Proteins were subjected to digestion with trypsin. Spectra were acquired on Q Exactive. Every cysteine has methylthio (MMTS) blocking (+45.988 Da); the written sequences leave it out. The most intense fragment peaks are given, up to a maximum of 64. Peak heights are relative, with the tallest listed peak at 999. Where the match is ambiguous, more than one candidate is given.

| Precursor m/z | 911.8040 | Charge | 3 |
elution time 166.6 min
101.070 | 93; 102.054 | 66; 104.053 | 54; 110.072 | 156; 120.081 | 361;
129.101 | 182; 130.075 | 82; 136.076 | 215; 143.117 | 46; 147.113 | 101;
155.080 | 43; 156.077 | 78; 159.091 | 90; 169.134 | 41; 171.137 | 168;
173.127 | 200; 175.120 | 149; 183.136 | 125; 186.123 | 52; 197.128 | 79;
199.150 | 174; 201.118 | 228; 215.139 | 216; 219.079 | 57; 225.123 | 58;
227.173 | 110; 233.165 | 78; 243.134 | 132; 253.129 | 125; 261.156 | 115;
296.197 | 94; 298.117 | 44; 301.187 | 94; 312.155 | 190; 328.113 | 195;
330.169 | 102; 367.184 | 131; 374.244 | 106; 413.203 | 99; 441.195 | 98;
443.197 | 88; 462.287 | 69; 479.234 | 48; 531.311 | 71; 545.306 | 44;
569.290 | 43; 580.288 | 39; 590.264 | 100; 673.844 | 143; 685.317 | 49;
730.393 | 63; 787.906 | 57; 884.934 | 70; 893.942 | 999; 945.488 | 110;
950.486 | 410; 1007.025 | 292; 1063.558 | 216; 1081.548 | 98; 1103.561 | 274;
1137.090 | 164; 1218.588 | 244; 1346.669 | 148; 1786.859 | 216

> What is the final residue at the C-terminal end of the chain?
R, that is, arginine.

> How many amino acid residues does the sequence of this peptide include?
A total of 24 residues.

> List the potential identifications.
1) ELSMFILLPDDIKDGTTGLEQLER (99%)

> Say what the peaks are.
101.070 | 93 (Imm-Q); 102.054 | 66 (a1); 104.053 | 54 (Imm-M); 110.072 | 156 (unknown); 120.081 | 361 (Imm-F);
129.101 | 182 (unknown); 130.075 | 82 (unknown); 136.076 | 215 (unknown); 143.117 | 46 (unknown); 147.113 | 101 (unknown);
155.080 | 43 (unknown); 156.077 | 78 (unknown); 159.091 | 90 (unknown); 169.134 | 41 (unknown); 171.137 | 168 (unknown);
173.127 | 200 (unknown); 175.120 | 149 (y1); 183.136 | 125 (unknown); 186.123 | 52 (unknown); 197.128 | 79 (unknown);
199.150 | 174 (unknown); 201.118 | 228 (unknown); 215.139 | 216 (a2); 219.079 | 57 (int. SM); 225.123 | 58 (b2-H2O);
227.173 | 110 (int. IL); 233.165 | 78 (unknown); 243.134 | 132 (b2); 253.129 | 125 (unknown); 261.156 | 115 (unknown);
296.197 | 94 (unknown); 298.117 | 44 (unknown); 301.187 | 94 (unknown); 312.155 | 190 (b3-H2O); 328.113 | 195 (int. PDD);
330.169 | 102 (b3); 367.184 | 131 (unknown); 374.244 | 106 (int. FIL); 413.203 | 99 (unknown); 441.195 | 98 (int. LPDD);
443.197 | 88 (b4-H2O); 462.287 | 69 (unknown); 479.234 | 48 (int. LSMF); 531.311 | 71 (unknown); 545.306 | 44 (y4);
569.290 | 43 (int. PDDIK); 580.288 | 39 (unknown); 590.264 | 100 (b5-H2O); 673.844 | 143 (y12(2+)); 685.317 | 49 (unknown);
730.393 | 63 (y13(2+)); 787.906 | 57 (y14(2+)); 884.934 | 70 (y16-H2O(2+)); 893.942 | 999 (y16(2+)); 945.488 | 110 (y8);
950.486 | 410 (y17(2+)); 1007.025 | 292 (y18(2+)); 1063.558 | 216 (y19(2+)); 1081.548 | 98 (unknown); 1103.561 | 274 (y10);
1137.090 | 164 (y20(2+)); 1218.588 | 244 (y11); 1346.669 | 148 (y12); 1786.859 | 216 (y16)

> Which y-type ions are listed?
y1, y4, y8, y10, y11, y12, y13, y14, y16, y17, y18, y19 and y20.

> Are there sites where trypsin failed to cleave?
1 (after K13).